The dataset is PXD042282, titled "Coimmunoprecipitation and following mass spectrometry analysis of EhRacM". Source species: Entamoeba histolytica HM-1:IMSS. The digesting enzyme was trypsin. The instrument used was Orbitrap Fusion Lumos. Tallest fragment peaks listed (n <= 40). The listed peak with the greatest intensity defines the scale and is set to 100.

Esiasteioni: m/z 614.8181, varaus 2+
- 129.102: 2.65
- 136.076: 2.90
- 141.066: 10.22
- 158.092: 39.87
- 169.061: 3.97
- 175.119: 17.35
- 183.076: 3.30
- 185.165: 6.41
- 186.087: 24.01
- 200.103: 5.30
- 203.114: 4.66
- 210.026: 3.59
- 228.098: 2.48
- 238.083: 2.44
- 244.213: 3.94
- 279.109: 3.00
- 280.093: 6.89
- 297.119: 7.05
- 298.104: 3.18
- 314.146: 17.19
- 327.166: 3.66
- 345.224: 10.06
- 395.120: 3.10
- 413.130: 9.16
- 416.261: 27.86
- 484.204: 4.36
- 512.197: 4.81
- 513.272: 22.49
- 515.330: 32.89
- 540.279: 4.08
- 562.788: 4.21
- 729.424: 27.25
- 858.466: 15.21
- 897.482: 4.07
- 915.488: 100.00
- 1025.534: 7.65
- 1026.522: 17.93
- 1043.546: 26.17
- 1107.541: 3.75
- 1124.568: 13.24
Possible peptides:
1. NAQGEDVVAGIR | very strong
Mods: none
Molecular formula: C50H85N17O19
Matched intensity: 79%
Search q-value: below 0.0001
Protein: Pyruvate, phosphate dikinase (PPDK, P37213)
Residues: 275-286
Residues whose order the peaks leave open: N1-A2, D6-V7, G10-I11
Peaks accounted for: 158.09 [a2], 169.06 [b2-17], 175.12 [y1], 186.09 [b2], 200.10 [internal AQ], 297.12 [b3-17], 314.15 [b3], 345.22 [y3], 416.26 [y4], 513.27 [y10-18^2], 515.33 [y5], 729.42 [y7], 858.47 [y8], 897.48 [y9-18], 915.49 [y9], 1025.53 [y10-18], 1026.52 [y10-17], 1043.55 [y10]